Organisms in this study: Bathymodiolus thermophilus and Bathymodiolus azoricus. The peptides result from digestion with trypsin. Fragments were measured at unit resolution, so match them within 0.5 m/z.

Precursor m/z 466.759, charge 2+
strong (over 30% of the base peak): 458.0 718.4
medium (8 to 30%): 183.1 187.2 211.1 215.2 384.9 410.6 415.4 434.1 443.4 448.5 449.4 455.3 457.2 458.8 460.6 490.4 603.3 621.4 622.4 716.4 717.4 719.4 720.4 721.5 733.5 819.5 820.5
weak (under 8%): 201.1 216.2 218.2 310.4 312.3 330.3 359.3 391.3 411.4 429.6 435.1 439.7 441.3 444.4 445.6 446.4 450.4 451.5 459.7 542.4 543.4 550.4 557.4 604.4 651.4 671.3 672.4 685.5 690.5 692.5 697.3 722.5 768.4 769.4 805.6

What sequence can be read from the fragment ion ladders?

The precursor at m/z 466.759 with charge 2+ has a neutral mass of 931.503 Da.

With water plus a proton (19.018) as the starting point, the y ladder from the C-terminus reads:
y? 391.3: +372.3 = a gap consistent with W + W
y? 490.4: +99.1 = V
y? 603.3: +112.9 = L/I
y? 718.4: +115.1 = D
y? 819.5: +101.1 = T
Step from the last y ion to MH+: 113.0 = L/I

The b ladder begins at 1.007 (a proton) and is read from the N-terminus:
b2 215.2: +214.2 = possibly D + V, or L/I + T
b3 330.3: +115.1 = D
b4 443.4: +113.1 = L/I
b5 542.4: +99.0 = V
Subtracting water and the last b ion from MH+: 372.1 = a gap consistent with W + W

What the steps support is LTDLV[372.3 Da]; they leave the rest open. L stands for leucine or isoleucine, which have the same mass.

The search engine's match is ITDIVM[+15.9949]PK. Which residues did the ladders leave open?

Gap 372.3 -> M[+15.9949]PK (372.183)
The peptide's calculated mass is 931.505 Da.

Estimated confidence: probable, 95%
Matched peaks: 187.2 a2 | 215.2 b2 | 312.3 b3-H2O | 330.3 b3 | 391.3 y3 | 443.4 b4 | 458.0 parent-H2O^2+ | 490.4 y4 | 542.4 b5 | 603.3 y5 | 671.3 b6-H2O | 718.4 y6 | 719.4 y6 M+1 | 768.4 b7-H2O | 819.5 y7